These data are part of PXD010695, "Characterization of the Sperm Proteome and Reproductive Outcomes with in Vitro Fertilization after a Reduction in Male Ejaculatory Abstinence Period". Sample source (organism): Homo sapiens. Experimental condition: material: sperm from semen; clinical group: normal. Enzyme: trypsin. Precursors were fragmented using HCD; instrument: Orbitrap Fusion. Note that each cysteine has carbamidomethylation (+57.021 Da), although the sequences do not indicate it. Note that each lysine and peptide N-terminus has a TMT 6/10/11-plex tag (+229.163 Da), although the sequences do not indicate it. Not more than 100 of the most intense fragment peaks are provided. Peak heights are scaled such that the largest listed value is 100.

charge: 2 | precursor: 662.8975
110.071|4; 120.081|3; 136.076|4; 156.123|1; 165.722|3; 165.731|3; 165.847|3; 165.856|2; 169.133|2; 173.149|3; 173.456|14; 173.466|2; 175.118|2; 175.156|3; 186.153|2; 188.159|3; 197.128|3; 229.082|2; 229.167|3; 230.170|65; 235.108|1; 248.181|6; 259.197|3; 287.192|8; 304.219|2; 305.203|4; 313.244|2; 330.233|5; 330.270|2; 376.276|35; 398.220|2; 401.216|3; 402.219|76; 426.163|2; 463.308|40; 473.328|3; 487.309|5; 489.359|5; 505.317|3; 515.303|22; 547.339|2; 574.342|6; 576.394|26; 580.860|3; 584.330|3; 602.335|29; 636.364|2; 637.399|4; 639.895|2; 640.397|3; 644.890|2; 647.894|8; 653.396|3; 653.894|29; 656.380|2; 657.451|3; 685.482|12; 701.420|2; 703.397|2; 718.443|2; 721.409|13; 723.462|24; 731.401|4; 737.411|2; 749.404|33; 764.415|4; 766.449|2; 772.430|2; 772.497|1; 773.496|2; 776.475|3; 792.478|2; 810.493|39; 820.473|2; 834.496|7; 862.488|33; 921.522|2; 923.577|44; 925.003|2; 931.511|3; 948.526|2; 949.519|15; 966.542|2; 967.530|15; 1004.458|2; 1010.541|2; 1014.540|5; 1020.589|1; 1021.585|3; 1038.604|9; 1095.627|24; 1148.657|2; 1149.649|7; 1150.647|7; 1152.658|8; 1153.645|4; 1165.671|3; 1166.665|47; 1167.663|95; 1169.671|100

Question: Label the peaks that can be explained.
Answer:
376.276	y1
463.308	y2
576.394	y3
723.462	y4
810.493	y5
923.577	y6
1038.604	y7
287.192	b1
402.219	b2
515.303	b3
602.335	b4
749.404	b5
862.488	b6
949.519	b7
792.478	y5-H2O
1020.589	y7-H2O
1021.585	y7-NH3
584.330	b4-H2O
931.511	b7-H2O
259.197	a1
487.309	a3
574.342	a4
721.409	a5
834.496	a6
921.522	a7
653.894	precursor-H2O^2
235.108	internal SF
120.081	imm F
230.170	intact tag

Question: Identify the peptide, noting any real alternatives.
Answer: GDLSFLSK
Confidence in the match: 99%

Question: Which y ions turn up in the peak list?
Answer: y1, y2, y3, y4, y5, y6 and y7.

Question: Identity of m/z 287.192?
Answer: m/z: 287.192 | Ion: b1 | Description: the first residue (G), charge 1+

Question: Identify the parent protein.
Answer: Outer dynein arm-docking complex subunit 4 (ODAD4, Q96NG3), residues 143 to 150.

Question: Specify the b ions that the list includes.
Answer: b1, b2, b3, b4, b5, b6 and b7.